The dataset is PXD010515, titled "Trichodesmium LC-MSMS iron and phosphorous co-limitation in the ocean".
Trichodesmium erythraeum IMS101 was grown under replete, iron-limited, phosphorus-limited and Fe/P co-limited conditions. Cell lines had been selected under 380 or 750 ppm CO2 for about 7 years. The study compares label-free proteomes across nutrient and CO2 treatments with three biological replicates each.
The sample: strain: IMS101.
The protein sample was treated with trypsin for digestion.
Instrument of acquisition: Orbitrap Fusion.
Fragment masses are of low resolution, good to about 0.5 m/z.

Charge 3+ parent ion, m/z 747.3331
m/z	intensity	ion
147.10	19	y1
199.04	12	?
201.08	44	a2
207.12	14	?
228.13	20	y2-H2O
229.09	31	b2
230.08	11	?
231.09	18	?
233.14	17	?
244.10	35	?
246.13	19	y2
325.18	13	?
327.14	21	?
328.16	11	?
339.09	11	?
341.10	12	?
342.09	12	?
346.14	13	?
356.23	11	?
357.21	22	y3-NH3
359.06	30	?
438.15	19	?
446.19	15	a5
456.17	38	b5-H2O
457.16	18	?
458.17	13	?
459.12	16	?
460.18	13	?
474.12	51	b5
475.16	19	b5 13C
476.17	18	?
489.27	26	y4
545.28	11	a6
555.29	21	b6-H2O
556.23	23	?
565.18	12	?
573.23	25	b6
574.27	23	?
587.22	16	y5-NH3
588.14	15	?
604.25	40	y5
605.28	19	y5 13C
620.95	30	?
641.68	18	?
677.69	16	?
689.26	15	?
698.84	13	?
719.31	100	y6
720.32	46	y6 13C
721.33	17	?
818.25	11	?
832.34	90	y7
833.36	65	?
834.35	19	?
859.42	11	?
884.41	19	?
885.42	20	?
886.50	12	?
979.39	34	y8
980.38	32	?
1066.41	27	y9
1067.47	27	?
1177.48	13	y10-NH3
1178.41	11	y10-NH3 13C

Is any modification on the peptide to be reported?
No, none.

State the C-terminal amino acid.
Lysine (K).

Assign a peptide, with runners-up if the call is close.
1. VESGTVDQDDQSFLDDDQVK | 0.99

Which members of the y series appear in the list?
y1, y2, y4, y5, y6, y7, y8 and y9.

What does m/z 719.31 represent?
The peak at m/z 719.31 is the ion y6, which here means the last 6 residues (DDDQVK), charge 1+.

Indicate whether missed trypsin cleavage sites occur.
None.